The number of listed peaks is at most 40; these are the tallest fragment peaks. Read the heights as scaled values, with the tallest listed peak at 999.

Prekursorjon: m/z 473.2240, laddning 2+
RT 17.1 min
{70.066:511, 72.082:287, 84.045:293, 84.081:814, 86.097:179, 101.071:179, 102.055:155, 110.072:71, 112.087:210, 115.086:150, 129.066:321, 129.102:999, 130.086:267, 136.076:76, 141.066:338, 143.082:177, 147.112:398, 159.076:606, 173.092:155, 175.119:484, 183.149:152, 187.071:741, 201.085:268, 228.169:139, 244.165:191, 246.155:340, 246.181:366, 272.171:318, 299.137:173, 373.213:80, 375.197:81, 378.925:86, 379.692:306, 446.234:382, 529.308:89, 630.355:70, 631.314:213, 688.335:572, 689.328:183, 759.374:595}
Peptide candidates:
- GEAGGQAEAR (99%)
Explained intensity: 40%; Bonds covered: 7 of 9; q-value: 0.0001; Precursor neutral mass: 944.433 Da; Stretches of unproven order: G1-E2, G5-Q6
Annotation: 84.045: imm E-H2O; 101.071: imm Q; 102.055: imm E; 112.087: imm R-NH3; 159.076: a2; 175.119: y1; 187.071: b2; 246.155: y2; 375.197: y3; 446.234: y4; 631.314: y6; 688.335: y7; 759.374: y8

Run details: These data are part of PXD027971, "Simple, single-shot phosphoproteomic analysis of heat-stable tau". Species listed for the study: Macaca mulatta and Rattus norvegicus. Sample details: material: dorsolateral prefrontal cortex; time: 19.5 years of age; age group: aged, low tau phosphorylation; extract: heat-stable fraction, total lysate (unenriched). Proteins were proteolysed with trypsin. Source instrument: Q Exactive.